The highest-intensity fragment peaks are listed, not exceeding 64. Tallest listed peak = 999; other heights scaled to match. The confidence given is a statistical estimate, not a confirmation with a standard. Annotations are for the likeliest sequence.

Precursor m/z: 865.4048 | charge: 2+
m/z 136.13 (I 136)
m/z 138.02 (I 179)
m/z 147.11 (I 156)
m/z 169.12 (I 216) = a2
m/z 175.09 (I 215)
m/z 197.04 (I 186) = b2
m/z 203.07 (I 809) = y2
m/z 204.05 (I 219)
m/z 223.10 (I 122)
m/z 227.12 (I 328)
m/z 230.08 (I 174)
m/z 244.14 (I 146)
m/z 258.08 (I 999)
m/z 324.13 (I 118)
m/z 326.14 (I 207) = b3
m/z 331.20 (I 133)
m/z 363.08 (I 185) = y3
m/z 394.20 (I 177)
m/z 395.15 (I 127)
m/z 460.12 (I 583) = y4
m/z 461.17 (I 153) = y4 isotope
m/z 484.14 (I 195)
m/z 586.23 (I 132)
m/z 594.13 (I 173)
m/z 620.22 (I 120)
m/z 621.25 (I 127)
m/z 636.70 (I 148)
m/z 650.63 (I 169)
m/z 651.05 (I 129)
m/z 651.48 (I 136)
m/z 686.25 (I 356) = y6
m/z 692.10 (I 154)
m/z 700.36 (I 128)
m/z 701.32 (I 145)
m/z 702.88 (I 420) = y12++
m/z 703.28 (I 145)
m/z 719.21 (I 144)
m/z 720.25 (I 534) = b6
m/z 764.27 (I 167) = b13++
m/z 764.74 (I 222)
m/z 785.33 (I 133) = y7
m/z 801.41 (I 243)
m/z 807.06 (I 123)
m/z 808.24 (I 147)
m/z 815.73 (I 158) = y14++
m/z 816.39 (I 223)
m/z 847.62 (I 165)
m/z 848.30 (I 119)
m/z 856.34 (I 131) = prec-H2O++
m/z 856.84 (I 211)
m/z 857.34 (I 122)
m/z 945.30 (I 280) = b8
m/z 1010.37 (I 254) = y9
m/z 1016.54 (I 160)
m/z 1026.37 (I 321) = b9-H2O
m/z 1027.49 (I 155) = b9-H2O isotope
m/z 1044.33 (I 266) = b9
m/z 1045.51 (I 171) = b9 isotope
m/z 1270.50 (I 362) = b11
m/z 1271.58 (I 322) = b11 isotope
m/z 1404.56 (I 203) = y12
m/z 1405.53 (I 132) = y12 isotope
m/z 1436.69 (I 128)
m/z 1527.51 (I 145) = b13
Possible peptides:
#1 VPEPC[+57.0215]HPKVPEPC[+57.0215]PS (99%)
Formula: C75H116N20O23S2; Monoisotopic mass: 1728.7964 Da; Cleavages seen: 9 of 14; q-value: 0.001; Source protein: Cornifin-B (SPRR1B, P22528); Position in protein: 61-75; Precursor neutral mass: 1728.795 Da; Order taken from the database: P4-H6, P7-K8, P10-E11, P14-S15

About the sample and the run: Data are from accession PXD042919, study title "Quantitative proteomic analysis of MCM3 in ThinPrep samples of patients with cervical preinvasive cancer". This sample is of Homo sapiens origin. Sample details: material: cervical cytology cells (ThinPrep liquid-based sample); method: Orbitrap Fusion Lumos, DDA. Digestion: trypsin. Fragment tolerance: 0.5 m/z.